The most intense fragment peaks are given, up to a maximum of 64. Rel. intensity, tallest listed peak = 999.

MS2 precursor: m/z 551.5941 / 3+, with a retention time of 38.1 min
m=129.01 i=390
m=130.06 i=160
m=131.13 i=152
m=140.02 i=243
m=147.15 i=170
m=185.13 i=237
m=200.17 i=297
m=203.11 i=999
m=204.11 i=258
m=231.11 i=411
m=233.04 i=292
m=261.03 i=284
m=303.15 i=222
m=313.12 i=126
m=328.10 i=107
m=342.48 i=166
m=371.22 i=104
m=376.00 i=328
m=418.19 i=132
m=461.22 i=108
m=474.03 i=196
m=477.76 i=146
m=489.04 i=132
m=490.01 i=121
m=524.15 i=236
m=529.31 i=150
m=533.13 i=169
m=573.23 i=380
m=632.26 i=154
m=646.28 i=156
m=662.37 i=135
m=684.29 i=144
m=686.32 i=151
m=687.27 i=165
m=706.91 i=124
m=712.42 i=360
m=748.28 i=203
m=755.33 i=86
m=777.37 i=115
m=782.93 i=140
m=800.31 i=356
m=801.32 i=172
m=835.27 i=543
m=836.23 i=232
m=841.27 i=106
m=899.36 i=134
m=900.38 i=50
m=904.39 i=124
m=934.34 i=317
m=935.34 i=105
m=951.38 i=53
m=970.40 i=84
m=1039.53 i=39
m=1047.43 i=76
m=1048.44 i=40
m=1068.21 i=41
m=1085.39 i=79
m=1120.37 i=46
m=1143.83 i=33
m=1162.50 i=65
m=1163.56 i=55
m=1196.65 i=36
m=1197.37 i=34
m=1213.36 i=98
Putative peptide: TEMEDLVSSKDDVGK
Probability correct: 0.99
Elemental formula: C67H113N17O29S; Error: -0.4 ppm; Bonds covered: 10 of 14; Observed mass: 1651.760 Da
Annotated peaks: 203.11 a2 | 835.27 y8 | 231.11 b2 | 129.01 y1-H2O | 800.31 b7-H2O | 934.34 y9 | 524.15 y10++ | 836.23 y8 isotope | 303.15 y3 | 748.28 y7 | 801.32 b7-H2O isotope | 147.15 y1 | 533.13 y5 | 646.28 y12++ | 418.19 y4 or y8++ | 935.34 y9 isotope | 1047.43 y10 | 1162.50 y11 | 1163.56 y11 isotope | 1120.37 b10 | 1048.44 y10 isotope

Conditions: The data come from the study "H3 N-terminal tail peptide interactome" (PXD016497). Taxon: Xenopus laevis. The sample: material: egg extract; extract: biotinylated H3.3 N-terminal tail peptide pull-down, streptavidin beads. Peptides were produced with trypsin as the protease. MS/MS on Orbitrap Fusion, fragmentation by HCD. Low-resolution MS/MS; allow 0.5 m/z on fragment masses.